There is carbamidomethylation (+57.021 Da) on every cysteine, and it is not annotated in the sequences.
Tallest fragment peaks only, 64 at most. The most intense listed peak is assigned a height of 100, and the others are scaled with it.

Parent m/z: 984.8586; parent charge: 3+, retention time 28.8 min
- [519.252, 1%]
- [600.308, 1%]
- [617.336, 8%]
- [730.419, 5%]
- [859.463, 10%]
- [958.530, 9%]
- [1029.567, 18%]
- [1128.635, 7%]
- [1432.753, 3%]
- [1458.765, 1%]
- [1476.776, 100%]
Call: no peptide assigned
Precursor neutral mass: 2951.554 Da

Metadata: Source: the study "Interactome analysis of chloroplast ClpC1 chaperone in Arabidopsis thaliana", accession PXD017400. Organism of origin: Arabidopsis thaliana. The sample: material: rosette leaf, StrepTactin affinity eluate. Proteins were subjected to digestion with trypsin. The measurements were made on Q Exactive.